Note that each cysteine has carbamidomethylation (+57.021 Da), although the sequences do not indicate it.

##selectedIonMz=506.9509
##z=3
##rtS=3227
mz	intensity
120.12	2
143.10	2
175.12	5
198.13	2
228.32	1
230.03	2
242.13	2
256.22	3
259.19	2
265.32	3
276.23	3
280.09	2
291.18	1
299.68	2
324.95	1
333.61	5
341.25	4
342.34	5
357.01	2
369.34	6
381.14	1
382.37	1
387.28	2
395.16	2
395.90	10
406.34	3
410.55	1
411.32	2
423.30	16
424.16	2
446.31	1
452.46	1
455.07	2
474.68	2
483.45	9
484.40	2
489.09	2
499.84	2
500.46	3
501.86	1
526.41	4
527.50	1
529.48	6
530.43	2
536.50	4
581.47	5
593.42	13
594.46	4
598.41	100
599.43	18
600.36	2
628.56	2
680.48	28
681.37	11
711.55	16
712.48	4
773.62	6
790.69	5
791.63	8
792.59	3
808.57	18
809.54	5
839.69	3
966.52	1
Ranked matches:
- RVLNDIQSGIFTR (0.99)
Modified residues: none
Elemental formula: C66H111N21O20
Mass error: -0.4 ppm
Species: Methylorubrum extorquens
Measured neutral mass: 1517.831 Da
Stretches of unproven order: R1-V2, N4-D5
Annotation: y1 (175.12), b2 (256.22), y2 (276.23), b5 2+ (299.68), b3 (369.34), y7-H2O 2+ (395.90), y3-NH3 (406.34), y3 (423.30), y3 iso1 (424.16), b4 or b9-H2O 2+ (483.45), y4 (536.50), b5-NH3 (581.47), y5 (593.42), y5 iso1 (594.46), b5 (598.41), b5 iso1 (599.43), y6 (680.48), y6 iso1 (681.37), b6 (711.55), b6 iso1 (712.48), y7 (808.57), y7 iso1 (809.54), b7 (839.69)

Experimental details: Sample species: Methylorubrum extorquens PA1. Conditions of this sample: strain: PA1; material: bacterial cells. enzyme=trypsin. Note that the data were acquired on Orbitrap Fusion with HCD fragmentation. Fragment tolerance: 0.5 m/z.